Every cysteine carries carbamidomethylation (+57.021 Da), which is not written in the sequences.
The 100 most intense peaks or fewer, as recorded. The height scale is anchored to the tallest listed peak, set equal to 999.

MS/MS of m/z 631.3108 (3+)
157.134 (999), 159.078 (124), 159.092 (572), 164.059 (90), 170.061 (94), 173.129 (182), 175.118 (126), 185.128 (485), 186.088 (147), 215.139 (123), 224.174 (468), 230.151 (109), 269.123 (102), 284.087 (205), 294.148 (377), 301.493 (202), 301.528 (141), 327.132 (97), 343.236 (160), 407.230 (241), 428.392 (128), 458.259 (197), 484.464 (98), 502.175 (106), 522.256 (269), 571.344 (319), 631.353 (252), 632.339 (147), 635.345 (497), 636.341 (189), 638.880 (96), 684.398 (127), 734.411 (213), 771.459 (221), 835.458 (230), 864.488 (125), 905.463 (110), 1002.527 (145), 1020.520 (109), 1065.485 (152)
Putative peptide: ALEGDAEWGQTVLDLM(+15.99)K
Estimated confidence: 0.99
Mass error: +3.8 ppm; Intensity explained: 60%; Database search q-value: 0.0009; Protein match: Elongation factor Tu (tuf, A0ABY6ICY7); Residues: 180-196; Neutral mass: 1890.911 Da
Annotation: y2 +M(+15.99)K at 294.148 | y3 +L at 407.230 | y4 +D at 522.256 | y5 +L at 635.345 | y6 +V at 734.411 | y7 +T at 835.458 | y9 +GQ at 1020.520 | b2 +AL at 185.128 | y2-64 at 230.151 | y3-64 at 343.236 | y4-64 at 458.259 | y5-64 at 571.344 | y7-64 at 771.459 | y9-18 at 1002.527 | a2 at 157.134 | int. GQ at 186.088 | immonium W at 159.092

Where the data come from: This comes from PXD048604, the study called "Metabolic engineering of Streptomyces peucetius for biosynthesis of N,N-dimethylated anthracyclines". Biological source: Streptomyces peucetius subsp. caesius. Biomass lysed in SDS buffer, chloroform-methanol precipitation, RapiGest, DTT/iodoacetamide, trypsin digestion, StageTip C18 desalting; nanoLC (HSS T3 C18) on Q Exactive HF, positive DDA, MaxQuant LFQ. Enzyme: trypsin. Peptides were fragmented with HCD and the spectra were recorded on Q Exactive HF.